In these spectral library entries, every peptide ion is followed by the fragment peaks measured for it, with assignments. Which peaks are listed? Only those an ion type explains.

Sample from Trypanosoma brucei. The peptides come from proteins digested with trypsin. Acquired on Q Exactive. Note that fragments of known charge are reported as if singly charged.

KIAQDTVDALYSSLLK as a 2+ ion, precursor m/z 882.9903
101.072	8% [Imm-Q]
129.103	49% [y1-H2O+]
130.087	6% [y1-NH3+]
136.076	27% [Imm-Y]
147.113	14% [y1+]
242.187	7% [b2+]
260.197	10% [y2+]
547.349	8% [y5+]
710.415	11% [y6+]
871.454	5% [b8+]
942.497	6% [b9+]
1009.553	14% [y9+]
1055.575	20% [b10+]
1108.629	5% [y10+]
1209.675	9% [y11+]
1324.709	13% [y12+]
1435.729	6% [y13-NH3+]
1523.796	18% [y14+]
1764.979	100% [precursor+]
Match probability: 99%

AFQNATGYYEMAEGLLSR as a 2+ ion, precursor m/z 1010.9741
101.072	66% [Imm-Q]
120.081	61% [Imm-F]
136.076	93% [Imm-Y]
175.120	100% [y1+]
191.118	20% [a2+]
258.108	11% [internal AEG]
262.152	28% [y2+]
287.134	12% [internal NAT]
545.340	28% [y5+]
876.456	30% [y8+]
1005.502	42% [y9+]
1168.548	31% [y10+]
1331.647	14% [y11+]
1388.652	90% [y12+]
1489.683	59% [y13+]
Match probability: 99%

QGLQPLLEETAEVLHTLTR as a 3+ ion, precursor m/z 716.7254
101.071	19% [a1+]
110.072	17% [Imm-H]
175.119	24% [y1+]
186.088	9% [b2+]
282.144	18% [b3-NH3+]
299.173	89% [b3+]
324.229	20% [internal PLL]
409.220	25% [b4-H2O+]
490.300	12% [y4+]
627.356	24% [y5+]
699.867	10% [y12++]
740.444	11% [y6+]
756.395	13% [y13++]
839.509	16% [y7+]
968.547	15% [y8+]
1269.690	11% [y11+]
1721.936	100% [y15+]
Match probability: 99%

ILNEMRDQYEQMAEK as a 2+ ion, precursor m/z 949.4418
101.071	2% [Imm-Q]
104.053	1% [Imm-M]
129.102	6% [y1-H2O+]
130.086	4% [y1-NH3+]
136.076	2% [Imm-Y]
147.113	7% [y1+]
199.181	5% [a2+]
227.176	3% [b2+]
258.146	7% [y2-H2O+]
276.155	5% [y2+]
347.192	7% [y3+]
478.233	5% [y4+]
710.828	2% [b11++]
872.434	2% [b7+]
940.439	1% [precursor-H2O++]
1000.482	1% [b8+]
1163.537	2% [b9+]
1292.578	8% [b10+]
1420.640	7% [b11+]
1622.712	2% [b13+]
1897.878	100% [precursor+]
Match probability: 99%

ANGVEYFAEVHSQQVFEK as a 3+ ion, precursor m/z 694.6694
101.072	11% [Imm-Q]
102.056	22% [Imm-E]
110.072	37% [Imm-H]
120.081	89% [Imm-F]
129.102	75% [y1-H2O+]
130.087	30% [y1-NH3+]
136.076	49% [Imm-Y]
147.113	47% [y1+]
157.098	15% [internal GV]
169.061	22% [b2-NH3+]
186.088	44% [b2+]
225.099	22% [b3-H2O+]
226.083	10% [b3-NH3+]
228.135	9% [internal QV]
229.118	13% [internal VE]
243.109	57% [b3+]
258.145	16% [y2-H2O+]
265.119	16% [internal EY-CO]
276.155	18% [y2+]
286.140	11% [internal GVE]
293.114	15% [internal EY]
325.149	14% [b4-NH3+]
348.157	15% [internal FAE]
423.224	38% [y3+]
522.296	12% [y4+]
551.286	10% [y9++]
778.400	9% [y6+]
865.439	60% [y7+]
1002.500	93% [y8+]
1101.566	31% [y9+]
1217.572	100% [b11+]
1230.607	14% [y10+]
1301.651	59% [y11+]
1448.717	55% [y12+]
1611.784	73% [y13+]
1722.811	39% [y14-H2O+]
1740.825	61% [y14+]
Match probability: 99%